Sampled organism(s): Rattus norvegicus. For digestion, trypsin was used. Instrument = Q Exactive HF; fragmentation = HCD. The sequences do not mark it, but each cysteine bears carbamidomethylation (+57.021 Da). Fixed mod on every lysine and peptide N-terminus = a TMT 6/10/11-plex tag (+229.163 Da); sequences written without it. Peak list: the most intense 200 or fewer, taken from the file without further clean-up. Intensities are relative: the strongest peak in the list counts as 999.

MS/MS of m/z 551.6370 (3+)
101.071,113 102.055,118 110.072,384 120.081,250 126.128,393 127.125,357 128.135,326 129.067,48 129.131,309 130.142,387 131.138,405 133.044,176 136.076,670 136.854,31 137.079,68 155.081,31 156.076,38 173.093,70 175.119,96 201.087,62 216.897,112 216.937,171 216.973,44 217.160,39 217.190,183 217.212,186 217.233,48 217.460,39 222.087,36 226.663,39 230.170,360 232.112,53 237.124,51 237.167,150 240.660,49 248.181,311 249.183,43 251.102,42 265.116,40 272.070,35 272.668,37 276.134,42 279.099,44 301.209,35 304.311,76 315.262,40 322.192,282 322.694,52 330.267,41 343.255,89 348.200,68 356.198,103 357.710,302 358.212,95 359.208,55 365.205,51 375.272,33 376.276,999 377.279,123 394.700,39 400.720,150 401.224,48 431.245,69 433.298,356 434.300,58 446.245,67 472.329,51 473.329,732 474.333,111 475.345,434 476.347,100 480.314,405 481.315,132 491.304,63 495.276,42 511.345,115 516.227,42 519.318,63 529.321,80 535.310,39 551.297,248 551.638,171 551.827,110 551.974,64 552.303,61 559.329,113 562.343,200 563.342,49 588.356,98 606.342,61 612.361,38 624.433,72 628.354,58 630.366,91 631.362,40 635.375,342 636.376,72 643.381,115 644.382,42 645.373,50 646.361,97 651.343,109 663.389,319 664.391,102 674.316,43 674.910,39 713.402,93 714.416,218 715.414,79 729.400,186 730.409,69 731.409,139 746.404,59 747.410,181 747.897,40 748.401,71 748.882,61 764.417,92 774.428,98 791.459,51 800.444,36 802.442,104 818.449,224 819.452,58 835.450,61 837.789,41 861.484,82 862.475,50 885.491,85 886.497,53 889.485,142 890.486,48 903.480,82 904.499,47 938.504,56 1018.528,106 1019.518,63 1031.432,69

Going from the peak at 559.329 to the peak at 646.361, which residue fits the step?
The gap equals 87.032 and corresponds to serine (S), which has a residue mass of 87.032.

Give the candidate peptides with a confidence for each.
1. ESLSTAAECVK: near certain

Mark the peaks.
376.276 is y1, 475.345 is y2, 131.138 is tag reporter, 126.128 is tag reporter, 130.142 is tag reporter, 230.170 is tag ion, 127.125 is tag reporter, 635.375 is y3, 128.135 is tag reporter, 129.131 is tag reporter, 818.449 is b6, 729.400 is b5-H2O, 747.410 is b5, 133.044 is C(cam) immonium, 551.638 is p+++, 889.485 is b7, 377.279 is y1 M+1, 102.055 is E immonium, 559.329 is b3, 1018.528 is b8, 476.347 is y2 M+1, 646.361 is b4, 764.417 is y4, 861.484 is a7, 636.376 is y3 M+1, 730.409 is b5-H2O M+1, 446.245 is b2, 551.974 is p+++ M+1, 835.450 is y5, 552.303 is p+++ M+2, 746.404 is y4-H2O, 819.452 is b6 M+1, 628.354 is b4-H2O, 890.486 is b7 M+1

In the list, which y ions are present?
y1, y2, y3, y4 and y5.